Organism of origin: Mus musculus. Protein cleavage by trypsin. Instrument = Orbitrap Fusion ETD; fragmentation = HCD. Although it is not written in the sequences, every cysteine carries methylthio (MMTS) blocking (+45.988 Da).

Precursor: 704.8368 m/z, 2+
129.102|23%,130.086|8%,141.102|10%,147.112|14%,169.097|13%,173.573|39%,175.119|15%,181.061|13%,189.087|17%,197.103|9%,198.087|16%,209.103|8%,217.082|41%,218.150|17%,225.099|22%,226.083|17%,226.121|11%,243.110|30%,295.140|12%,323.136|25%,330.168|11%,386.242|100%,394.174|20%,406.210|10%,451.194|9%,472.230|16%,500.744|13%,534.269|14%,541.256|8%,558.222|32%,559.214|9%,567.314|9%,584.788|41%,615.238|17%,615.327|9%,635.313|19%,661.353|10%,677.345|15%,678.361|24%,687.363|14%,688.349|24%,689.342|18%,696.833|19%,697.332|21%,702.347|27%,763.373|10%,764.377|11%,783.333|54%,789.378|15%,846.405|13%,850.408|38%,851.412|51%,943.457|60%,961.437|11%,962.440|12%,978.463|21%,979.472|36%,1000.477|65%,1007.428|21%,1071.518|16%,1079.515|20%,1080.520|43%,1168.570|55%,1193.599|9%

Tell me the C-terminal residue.
That is arginine (R).

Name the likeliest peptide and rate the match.
SELTQSQTQGSSR
Reliability: 99%

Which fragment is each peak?
217.082 -> b2+, 850.408 -> y8+, 978.463 -> y9+, 1079.515 -> y10+, 635.313 -> y6+, 189.087 -> a2+, 175.119 -> y1+, 534.269 -> y5+, 962.440 -> y9-NH3+ M+1, 961.437 -> y9-NH3+, 330.168 -> b3+, 763.373 -> y7+, 406.210 -> y4+, 541.256 -> b5-H2O+
Likely interfering peptide: QNPAGPGSSGGDPAAK (2+), giving 147.112 -> y1+, 218.150 -> y2+, 243.110 -> b2+, 386.242 -> y4+, 702.347 -> y8+, 789.378 -> y9+, 846.405 -> y10+, 943.457 -> y11+, 1000.477 -> y12+, 1071.518 -> y13+, 1168.570 -> y14+